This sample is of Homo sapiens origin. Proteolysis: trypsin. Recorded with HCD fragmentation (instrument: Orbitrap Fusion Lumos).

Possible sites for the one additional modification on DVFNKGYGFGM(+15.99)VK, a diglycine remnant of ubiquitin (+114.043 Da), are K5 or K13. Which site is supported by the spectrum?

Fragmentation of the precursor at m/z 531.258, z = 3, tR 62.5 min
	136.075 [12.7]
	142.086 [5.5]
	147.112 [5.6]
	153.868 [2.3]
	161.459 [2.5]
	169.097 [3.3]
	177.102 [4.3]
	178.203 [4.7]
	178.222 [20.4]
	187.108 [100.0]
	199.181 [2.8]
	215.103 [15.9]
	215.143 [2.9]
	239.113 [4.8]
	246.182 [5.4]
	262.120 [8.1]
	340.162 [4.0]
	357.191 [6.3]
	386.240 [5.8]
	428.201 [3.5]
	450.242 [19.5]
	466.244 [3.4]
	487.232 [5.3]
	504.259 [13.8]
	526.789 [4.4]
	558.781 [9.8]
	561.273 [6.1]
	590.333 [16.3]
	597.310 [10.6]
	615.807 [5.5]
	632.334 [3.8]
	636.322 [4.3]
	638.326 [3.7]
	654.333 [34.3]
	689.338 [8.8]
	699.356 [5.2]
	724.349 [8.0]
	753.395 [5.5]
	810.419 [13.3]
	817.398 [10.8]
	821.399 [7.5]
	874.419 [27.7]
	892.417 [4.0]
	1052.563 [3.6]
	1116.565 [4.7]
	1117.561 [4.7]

The position is K5, as in DVFNK(+114.04)GYGFGM(+15.99)VK. ion(s): y4 at 450.242, y6 at 654.333 and y8 at 874.419 | fits: K5 | does not fit: K13.

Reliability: 99%
Explained peaks:
mz,ion
136.075,imm(Y)
147.112,y1
187.108,a2
215.103,b2
246.182,y2
262.120,FN internal
357.191,NK(+114.04) internal
386.240,y4-CH4SO
450.242,y4
504.259,FNK(+114.04) internal
558.781,y9++
590.333,y6-CH4SO
597.310,y5
615.807,y10++
654.333,y6
689.338,y11++
753.395,y7-CH4SO
810.419,y8-CH4SO
817.398,y7
874.419,y8
1052.563,y9-CH4SO
1116.565,y9
1117.561,y9 isotope